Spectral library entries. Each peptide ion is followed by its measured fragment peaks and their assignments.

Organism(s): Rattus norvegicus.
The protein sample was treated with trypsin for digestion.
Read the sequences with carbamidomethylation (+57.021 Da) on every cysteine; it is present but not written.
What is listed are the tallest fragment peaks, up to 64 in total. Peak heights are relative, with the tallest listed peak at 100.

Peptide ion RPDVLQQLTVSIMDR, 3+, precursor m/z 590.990
101.071 15 Imm-Q
104.053 2 Imm-M
109.101 3
112.087 2 Imm-R-17
114.066 3
116.071 3
129.066 4
130.050 3
133.101 2
136.075 3
137.059 2
151.112 2
158.092 2 y(1)-17
173.128 9
175.118 17 y(1)
178.053 2
188.070 4
197.117 2
197.127 2
201.123 4
210.025 3
217.082 2
220.133 7
229.125 8
237.159 11
240.097 2
242.149 2
245.076 3
246.151 2
250.143 5
253.143 5
253.176 2
254.160 3 b(2)
267.169 9
273.118 3 y(2)-17
291.172 2 b(5)^2
299.166 2
308.160 2
315.130 2
320.157 2
355.202 2 b(6)^2
369.187 10 b(3)
387.213 2
388.149 2
404.159 4 y(3)-17
405.223 100
415.171 2
415.221 17
421.185 4 y(3)
468.255 16 b(4)
534.268 4 y(4)
553.343 2 a(5)
581.339 16 b(5)
598.367 2
621.301 18 y(5)
681.402 3 a(6)
709.397 14 b(6)
720.368 9 y(6)
809.462 4 a(7)
821.416 16 y(7)
837.454 11 b(7)
922.542 2
934.500 4 y(8)
1033.573 3 b(9)-18
ID confidence: almost certain